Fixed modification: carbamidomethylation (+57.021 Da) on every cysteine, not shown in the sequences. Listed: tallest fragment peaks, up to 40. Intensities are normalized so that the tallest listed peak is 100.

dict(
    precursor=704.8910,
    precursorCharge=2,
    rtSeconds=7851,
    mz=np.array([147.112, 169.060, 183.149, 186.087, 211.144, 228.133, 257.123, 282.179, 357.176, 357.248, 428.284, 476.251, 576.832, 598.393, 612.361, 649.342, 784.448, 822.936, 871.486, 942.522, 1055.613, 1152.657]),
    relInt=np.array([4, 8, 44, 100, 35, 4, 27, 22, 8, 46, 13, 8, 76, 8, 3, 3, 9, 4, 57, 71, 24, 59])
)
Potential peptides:
1) ANAPLASADGLAPLK [confident, 99%]
Mods: none
Elemental formula: C62H105N17O20
Monoisotopic mass: 1407.7722 Da
Bonds covered: 10 of 14
Source protein: ATP-dependent DEAD-box RNA helicase require for 50S ribosomal subunit biogenesis (srmB, Q88ED3)
Position in protein: 419-433
Measured neutral mass: 1407.767 Da
Order not fixed by the main ion series: A1-N2, A8-D9, G10-L11, P13-L14
Annotated peaks:
- 147.112: y1
- 169.060: b2-NH3
- 183.149: internal PL-CO
- 186.087: b2
- 211.144: internal PL
- 257.123: b3
- 282.179: internal APL
- 357.176: internal ADGL
- 357.248: y3
- 428.284: y4
- 576.832: y12 2+
- 598.393: y6
- 784.448: y8
- 871.486: y9
- 942.522: y10
- 1055.613: y11
- 1152.657: y12

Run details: The analysed material came from Pseudomonas putida KT2440. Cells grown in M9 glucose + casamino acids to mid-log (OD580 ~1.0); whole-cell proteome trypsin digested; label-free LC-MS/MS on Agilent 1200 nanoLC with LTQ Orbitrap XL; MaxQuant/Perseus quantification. Conditions of this sample: strain: PaW85 (KT2440 isogenic); material: whole cells; genotype: rluA deletion; medium: M9 glucose + casamino acids; time: mid-log phase. Enzyme used for proteolysis: trypsin. Instrument for these spectra: LTQ Orbitrap XL.